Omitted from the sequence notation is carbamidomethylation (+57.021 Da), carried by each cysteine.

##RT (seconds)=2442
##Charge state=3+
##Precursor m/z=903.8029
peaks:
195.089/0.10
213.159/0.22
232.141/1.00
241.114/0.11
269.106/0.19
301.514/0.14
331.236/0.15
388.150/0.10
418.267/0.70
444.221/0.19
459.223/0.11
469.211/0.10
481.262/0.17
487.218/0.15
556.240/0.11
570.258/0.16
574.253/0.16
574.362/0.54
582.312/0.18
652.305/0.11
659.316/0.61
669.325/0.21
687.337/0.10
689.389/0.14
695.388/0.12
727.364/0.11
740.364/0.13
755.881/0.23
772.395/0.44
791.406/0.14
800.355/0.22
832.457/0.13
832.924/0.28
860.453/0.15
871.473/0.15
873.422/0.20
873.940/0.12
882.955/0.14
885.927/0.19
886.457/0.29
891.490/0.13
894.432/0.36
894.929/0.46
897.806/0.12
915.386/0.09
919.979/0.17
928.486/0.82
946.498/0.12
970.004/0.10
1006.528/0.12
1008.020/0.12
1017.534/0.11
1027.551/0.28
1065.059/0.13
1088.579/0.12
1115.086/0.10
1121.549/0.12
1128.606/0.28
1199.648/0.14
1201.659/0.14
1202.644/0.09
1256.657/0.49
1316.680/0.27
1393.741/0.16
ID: LVMHTLHNAALDHGATVGVLGGTPDGR (99%)
Modifications: none | Calculated monoisotopic mass: 2708.3817 Da | Precursor error: +1.9 ppm | Explained intensity: 58% | Bond coverage: 20 of 26 | Stretches of unproven order: L1-V2, M3-H4, G21-T23, P24-D25, G26-R27
Annotation: {"internal-HG": 195.089, "b2": 213.159, "y2": 232.141, "internal-MH-28": 241.114, "internal-MH": 269.106, "y4": 444.221, "b4": 481.262, "b5": 582.312, "y7": 659.316, "b6": 695.388, "b13^2+": 727.364, "b14^2+": 755.881, "y8": 772.395, "b15^2+": 791.406, "b7": 832.457, "b16-18^2+": 832.924, "y9": 871.473, "y19-17^2+": 873.940, "b17-17^2+": 882.955, "precursor-18^3+": 897.806, "b18^2+": 919.979, "y10": 928.486, "b8": 946.498, "y21^2+": 1008.020, "b9": 1017.534, "y11": 1027.551, "b10": 1088.579, "y23^2+": 1115.086, "y12": 1128.606, "y13": 1199.648, "b11": 1201.659, "y14": 1256.657, "b12": 1316.680, "y15": 1393.741}

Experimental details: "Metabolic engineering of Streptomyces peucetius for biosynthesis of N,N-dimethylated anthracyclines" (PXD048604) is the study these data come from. Organism: Streptomyces peucetius subsp. caesius. The protease used was trypsin. Acquired on Q Exactive HF with HCD.